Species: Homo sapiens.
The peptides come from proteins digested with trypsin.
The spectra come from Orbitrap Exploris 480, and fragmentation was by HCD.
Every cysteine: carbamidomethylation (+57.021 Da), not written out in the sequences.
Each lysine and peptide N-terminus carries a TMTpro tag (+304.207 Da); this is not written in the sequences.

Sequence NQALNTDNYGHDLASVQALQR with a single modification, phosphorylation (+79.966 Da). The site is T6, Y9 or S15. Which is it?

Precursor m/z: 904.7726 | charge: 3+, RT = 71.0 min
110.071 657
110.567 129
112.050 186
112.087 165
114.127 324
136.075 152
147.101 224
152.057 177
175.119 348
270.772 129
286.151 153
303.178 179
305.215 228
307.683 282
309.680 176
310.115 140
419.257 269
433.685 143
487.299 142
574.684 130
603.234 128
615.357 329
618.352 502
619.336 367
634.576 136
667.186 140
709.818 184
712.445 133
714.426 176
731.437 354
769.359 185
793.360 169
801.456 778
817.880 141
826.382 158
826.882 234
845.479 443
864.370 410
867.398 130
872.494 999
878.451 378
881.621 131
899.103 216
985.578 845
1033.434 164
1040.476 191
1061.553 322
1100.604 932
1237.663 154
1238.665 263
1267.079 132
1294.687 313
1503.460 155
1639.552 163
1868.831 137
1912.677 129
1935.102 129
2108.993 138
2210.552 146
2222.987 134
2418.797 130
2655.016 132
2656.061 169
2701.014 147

Evidence: y13++ at 769.359, y14++ at 826.382 and b7 at 1061.553. Fits Y9. Does not fit T6. The signal assigned to y8 at 872.494, y9 at 985.578 and y10 at 1100.604 is compatible with Y9 and not with S15. The modified site is Y9, giving NQALNTDNY[Phospho]GHDLASVQALQR.

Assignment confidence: near certain, 99%
Peak annotations:
ion	m/z
y8	872.494
y10	1100.604
y9	985.578
y7	801.456
Imm-H	110.071
b3	618.352
b5	845.479
b12++	864.370
y11++	619.336
b4	731.437
y1	175.119
y5	615.357
b7	1061.553
y12	1294.687
b1	419.257
y14++ iso1	826.882
tag ion	305.215
precursor-NH3+++	899.103
b16-H2O++	1040.476
y13++	769.359
y2	303.178
y6	714.426
Imm-R-NH3	112.087
y14++	826.382
y11	1237.663
y2-NH3	286.151
Imm-Y	136.075
y4	487.299
GHD internal	310.115